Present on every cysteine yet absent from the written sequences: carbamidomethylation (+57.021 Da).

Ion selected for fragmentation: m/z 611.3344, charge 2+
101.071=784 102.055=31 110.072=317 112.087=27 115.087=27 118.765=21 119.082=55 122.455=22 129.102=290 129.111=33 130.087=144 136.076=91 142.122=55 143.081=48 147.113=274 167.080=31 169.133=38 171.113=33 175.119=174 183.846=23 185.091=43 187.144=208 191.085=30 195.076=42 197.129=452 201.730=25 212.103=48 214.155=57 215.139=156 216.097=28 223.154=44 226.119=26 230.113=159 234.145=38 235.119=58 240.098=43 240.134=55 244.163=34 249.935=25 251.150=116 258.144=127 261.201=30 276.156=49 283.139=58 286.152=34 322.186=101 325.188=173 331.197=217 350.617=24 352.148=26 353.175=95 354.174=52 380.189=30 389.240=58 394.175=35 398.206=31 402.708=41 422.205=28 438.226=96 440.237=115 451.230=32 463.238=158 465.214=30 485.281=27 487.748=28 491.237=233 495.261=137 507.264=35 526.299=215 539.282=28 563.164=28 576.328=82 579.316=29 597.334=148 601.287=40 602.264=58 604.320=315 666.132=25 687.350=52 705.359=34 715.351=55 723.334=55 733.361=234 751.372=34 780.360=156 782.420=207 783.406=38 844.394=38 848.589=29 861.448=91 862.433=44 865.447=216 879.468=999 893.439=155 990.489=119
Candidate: LTQPGQAHLEK
Match probability: 99%
Chemical formula: C53H88N16O17; Monoisotopic mass: 1220.6513 Da; Mass error: +2.4 ppm; Intensity explained: 61%; Backbone bonds with an ion: 8 of 10; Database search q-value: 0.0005; Source protein: Nucleoside diphosphate kinase (ndk-1, Q9UUY8); Protein positions: 40-50; Taxon: Neurospora crassa; Measured neutral mass: 1220.654 Da
Ions assigned:
mz,ion
147.113,y1
276.156,y2
389.240,y3
526.299,y4
597.334,y5
782.420,y7
879.468,y8
440.237,y8++
215.139,b2
129.102,y1-H2O
130.087,y1-NH3
258.144,y2-H2O
495.261,y9-H2O++
197.129,b2-H2O
325.188,b3-H2O
187.144,a2
212.103,TQ-H2O internal
223.154,HL-CO internal
226.119,QP internal
230.113,TQ internal
251.150,HL internal
283.139,QPG internal
322.186,AHL internal
451.230,AHLE internal
491.237,PGQAH internal
604.320,PGQAHL internal
101.071,imm Q
102.055,imm E
110.072,imm H

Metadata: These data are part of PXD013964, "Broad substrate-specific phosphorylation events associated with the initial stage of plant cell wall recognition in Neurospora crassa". In terms of species, the sample is from Neurospora crassa. Sample details: strain: FGSC 2489; genotype: wild type; medium: Vogel's salts, pre-grown on 2% sucrose; treatment: glucomannodextrins; dose: 2 mM; time: 2 minute. Digested with trypsin. MS used: Q Exactive.